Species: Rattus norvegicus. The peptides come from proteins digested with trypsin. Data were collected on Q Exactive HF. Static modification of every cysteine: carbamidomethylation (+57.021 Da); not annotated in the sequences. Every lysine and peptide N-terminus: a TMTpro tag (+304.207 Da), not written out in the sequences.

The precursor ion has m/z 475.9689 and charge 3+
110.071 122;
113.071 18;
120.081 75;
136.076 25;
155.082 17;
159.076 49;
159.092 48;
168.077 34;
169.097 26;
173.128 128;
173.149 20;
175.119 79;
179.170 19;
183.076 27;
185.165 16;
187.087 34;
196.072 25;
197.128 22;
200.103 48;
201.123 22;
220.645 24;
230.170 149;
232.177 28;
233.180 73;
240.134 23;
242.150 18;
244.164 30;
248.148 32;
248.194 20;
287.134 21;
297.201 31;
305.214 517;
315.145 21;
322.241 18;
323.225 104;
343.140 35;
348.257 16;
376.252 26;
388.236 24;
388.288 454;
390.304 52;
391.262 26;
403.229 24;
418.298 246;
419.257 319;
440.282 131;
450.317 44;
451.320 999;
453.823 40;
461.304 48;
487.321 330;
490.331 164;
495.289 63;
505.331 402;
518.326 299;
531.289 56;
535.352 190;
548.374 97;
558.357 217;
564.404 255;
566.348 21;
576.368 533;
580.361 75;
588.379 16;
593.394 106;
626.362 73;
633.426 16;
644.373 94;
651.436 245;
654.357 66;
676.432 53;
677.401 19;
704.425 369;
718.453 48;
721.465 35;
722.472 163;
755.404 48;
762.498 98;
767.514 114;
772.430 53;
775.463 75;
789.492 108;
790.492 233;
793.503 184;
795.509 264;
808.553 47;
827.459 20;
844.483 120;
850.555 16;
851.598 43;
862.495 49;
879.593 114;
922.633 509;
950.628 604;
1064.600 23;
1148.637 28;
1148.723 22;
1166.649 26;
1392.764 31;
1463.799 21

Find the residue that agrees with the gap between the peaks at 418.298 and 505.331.
A residue mass of 87.032, that of serine (S), matches the observed gap of 87.033.

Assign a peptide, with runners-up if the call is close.
LSAQASLK
Assignment confidence: high

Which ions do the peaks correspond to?
451.320 y1, 564.404 y2, 651.436 y3, 722.472 y4, 418.298 b1, 505.331 b2, 576.368 b3, 704.425 b4, 775.463 b5, 862.495 b6, 633.426 y3-H2O, 487.321 b2-H2O, 558.357 b3-H2O, 844.483 b6-H2O, 390.304 a1, 548.374 a3, 676.432 a4, 287.134 int(SAQ), 305.214 whole tag

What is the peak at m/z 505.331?
The signal at m/z 505.331 is annotated b2: the first 2 residues (LS), charge 1+.

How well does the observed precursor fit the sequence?
Expected m/z 475.9689; deviation 0.0 ppm.

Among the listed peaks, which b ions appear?
b1, b2, b3, b4, b5 and b6.

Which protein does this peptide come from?
Janus kinase and microtubule-interacting protein 1 (Jakmip1, Q3SWS9), residues 371 to 378.